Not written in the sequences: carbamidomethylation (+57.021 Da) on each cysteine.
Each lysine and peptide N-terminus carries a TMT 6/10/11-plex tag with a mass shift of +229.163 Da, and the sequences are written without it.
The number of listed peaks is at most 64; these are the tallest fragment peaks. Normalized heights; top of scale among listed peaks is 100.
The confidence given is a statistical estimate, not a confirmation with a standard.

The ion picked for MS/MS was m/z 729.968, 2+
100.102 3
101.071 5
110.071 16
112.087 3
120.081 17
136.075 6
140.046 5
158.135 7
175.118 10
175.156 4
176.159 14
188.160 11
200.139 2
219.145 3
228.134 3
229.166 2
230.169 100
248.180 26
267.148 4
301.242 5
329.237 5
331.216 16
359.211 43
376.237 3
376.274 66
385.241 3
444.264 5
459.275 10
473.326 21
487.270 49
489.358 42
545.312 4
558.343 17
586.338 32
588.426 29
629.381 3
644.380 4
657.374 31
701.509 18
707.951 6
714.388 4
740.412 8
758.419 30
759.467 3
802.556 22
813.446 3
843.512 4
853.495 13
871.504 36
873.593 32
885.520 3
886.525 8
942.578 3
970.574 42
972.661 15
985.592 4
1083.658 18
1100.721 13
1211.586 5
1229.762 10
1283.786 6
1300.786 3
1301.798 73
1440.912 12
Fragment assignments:
Q immonium: 101.071
int(QV-CO): 200.139
int(QV): 228.134
whole tag: 230.169
a1: 331.216
b1: 359.211
y1: 376.274
int(VATL): 385.241
a2: 459.275
b2: 487.270
y2: 489.358
a3: 558.343
b3: 586.338
y3: 588.426
a4: 629.381
b4: 657.374
y4: 701.509
b5-H2O: 740.412
b5: 758.419
y5: 802.556
a6: 843.512
b6-H2O: 853.495
b6: 871.504
y6: 873.593
a7: 942.578
b7: 970.574
y7: 972.661
b8: 1083.658
y8: 1100.721
Shortlist: {"EQVATLVIK": "confident"}
Modified residues: only the fixed ones; Chemical formula: C61[13C]8H121N13[15N]2O18; Intensity explained: 69%; Source protein: Immunoglobulin-like beta-sandwich domain-containing protein (NEMVEDRAFT_v1g248693, A7T483); Location: 26-34; Precursor neutral mass: 1457.921 Da

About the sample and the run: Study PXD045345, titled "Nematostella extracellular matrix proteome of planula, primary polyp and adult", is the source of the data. Source species: Nematostella vectensis. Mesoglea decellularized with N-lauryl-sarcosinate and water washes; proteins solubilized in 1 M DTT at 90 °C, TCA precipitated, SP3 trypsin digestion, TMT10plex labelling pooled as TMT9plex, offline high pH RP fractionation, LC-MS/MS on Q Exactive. Conditions of this sample: material: decellularized mesoglea (extracellular matrix). Enzymatic digestion was performed using trypsin. Acquisition was done on Q Exactive.